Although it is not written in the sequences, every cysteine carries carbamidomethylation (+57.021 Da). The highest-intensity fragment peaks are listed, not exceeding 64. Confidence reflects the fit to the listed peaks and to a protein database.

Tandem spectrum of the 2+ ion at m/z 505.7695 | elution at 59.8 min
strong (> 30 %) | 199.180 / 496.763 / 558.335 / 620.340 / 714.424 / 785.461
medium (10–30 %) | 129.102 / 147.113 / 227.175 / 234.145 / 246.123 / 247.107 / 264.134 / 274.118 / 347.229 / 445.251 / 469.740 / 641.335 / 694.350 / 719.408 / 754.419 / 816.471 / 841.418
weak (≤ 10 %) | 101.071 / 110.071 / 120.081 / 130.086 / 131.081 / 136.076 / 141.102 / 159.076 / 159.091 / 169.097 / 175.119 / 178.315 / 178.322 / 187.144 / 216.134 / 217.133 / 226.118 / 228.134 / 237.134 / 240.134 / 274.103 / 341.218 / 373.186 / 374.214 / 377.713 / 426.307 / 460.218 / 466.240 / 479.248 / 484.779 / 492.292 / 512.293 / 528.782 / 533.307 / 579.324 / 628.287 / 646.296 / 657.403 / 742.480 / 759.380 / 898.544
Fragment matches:
101.071,a1
129.102,y1-H2O
130.086,y1-NH3
136.076,immonium Y
147.113,y1
159.091,immonium W
216.134,y2-H2O
234.145,y2
264.134,a2
274.118,b2-H2O
347.229,y3
373.186,b3-H2O
460.218,b4-H2O
496.763,prec-H2O 2+
533.307,y4
620.340,y5
646.296,b5-H2O
719.408,y6
759.380,b6-H2O
Proposed peptides:
1. QYVSWLSK [secure]
Modifications: none | Chemical formula: C48H71N11O13 | Bonds covered: 6 of 7 | Precursor neutral mass: 1009.524 Da | Order taken from the database: Q1-Y2
Likely interfering peptide: APFDLYQR [z=2] - b2 169.097, y1 175.119, y3 466.240, y4 579.324, y5 694.350, y6 841.418

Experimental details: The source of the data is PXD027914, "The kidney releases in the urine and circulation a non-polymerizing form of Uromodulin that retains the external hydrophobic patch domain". The sample: organism: Homo sapiens; method: Orbitrap Fusion Lumos, trypsin digest, EThcD. Proteins were proteolysed with trypsin. MS/MS fragmentation: HCD.